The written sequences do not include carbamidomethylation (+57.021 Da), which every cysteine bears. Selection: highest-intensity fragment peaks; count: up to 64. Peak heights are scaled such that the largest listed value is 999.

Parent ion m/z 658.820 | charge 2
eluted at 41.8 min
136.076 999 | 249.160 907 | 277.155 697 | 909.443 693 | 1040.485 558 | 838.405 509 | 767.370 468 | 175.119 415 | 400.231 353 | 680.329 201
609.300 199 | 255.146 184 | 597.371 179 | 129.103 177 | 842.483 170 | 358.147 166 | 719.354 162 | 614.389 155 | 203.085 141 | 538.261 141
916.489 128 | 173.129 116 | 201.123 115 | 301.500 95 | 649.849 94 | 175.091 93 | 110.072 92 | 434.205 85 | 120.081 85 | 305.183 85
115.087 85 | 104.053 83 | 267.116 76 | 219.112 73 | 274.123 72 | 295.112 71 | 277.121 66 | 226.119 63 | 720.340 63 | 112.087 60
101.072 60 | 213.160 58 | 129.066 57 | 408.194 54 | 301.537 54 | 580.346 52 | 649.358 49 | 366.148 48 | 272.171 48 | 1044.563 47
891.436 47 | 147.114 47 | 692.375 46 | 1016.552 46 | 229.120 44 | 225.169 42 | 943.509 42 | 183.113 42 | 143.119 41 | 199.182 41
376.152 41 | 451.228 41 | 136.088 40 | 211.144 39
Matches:
1. LYMAASAASFER, probability 99%
Chemical formula: C58H89N15O18S; Calculated mass: 1315.6231 Da; Bond coverage: 9 of 11; Observed mass: 1315.625 Da
Marked peaks: immonium M (104.053) | immonium R-NH3 (112.087) | immonium F (120.081) | immonium Y (136.076) | int. MA-CO (175.091) | y1 (175.119) | int. MA (203.085) | a2 (249.160) | int. YM-CO (267.116) | int. MAA (274.123) | b2 (277.155) | int. YM (295.112) | int. YMA (366.148) | b3 (408.194) | y3-NH3 (434.205) | y3 (451.228) | y4 (538.261) | y5 (609.300) | y6 (680.329) | y7 (767.370) | y8 (838.405) | y9-H2O (891.436) | y9 (909.443) | y10 (1040.485)

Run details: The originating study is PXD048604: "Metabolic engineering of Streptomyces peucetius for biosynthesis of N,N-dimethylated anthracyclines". Biological source: Streptomyces peucetius subsp. caesius. Protease: trypsin. Instrument used: Q Exactive HF. Fragmentation used: HCD.